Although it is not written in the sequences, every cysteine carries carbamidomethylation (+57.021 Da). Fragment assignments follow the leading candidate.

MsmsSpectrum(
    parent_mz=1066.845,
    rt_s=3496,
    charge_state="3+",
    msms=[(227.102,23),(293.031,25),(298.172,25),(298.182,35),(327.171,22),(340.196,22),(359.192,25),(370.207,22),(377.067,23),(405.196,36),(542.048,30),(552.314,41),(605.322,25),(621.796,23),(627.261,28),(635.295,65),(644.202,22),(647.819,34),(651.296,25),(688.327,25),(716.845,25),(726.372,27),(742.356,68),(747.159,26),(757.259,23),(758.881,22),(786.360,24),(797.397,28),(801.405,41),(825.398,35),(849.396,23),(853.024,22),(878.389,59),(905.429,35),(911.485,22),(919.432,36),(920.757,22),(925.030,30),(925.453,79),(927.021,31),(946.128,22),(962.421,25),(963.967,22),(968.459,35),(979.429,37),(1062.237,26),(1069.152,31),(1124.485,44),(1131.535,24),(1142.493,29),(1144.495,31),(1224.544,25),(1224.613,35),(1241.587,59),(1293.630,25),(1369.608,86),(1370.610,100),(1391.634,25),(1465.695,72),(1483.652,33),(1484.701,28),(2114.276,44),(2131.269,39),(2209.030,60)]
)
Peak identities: 370.207: internal-IAQG | 405.196: y4 | 605.322: y6 | 635.295: b6 | 878.389: b9 | 919.432: y9 | 979.429: b10 | 1124.485: b11-H2O | 1142.493: b11 | 1241.587: b12 | 1370.610: b13 | 1465.695: b14-H2O | 2209.030: b21
Interpretation: YATDALGDATYVELPEVGTEIAQGESLGSIE (prob. 90%)
Chemical formula: C139H216N32O54
Calculated monoisotopic mass: 3197.5140 Da
Source protein: Glycine cleavage system H protein, mitochondrial (GCV3, P39726)
Location: 69-99
Observed mass: 3197.513 Da
Termini: one end was not made by the enzyme
Order not shown by the fragments: Y1-L6, G7-A9, L14-I21, Q23-E25, S26-L27, G28-E31

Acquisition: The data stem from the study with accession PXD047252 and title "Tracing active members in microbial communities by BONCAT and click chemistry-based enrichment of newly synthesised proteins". The study's record names Saccharomyces cerevisiae and Escherichia coli str. K-12 substr. W3110. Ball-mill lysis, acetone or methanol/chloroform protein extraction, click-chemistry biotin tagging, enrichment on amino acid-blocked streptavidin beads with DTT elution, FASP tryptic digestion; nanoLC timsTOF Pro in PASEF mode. Sample details: extract: newly synthesised protein eluate (amino acid-blocked streptavidin beads). The peptides come from proteins digested with trypsin. The mass spectrometer was Bruker Daltonics timsTOF series.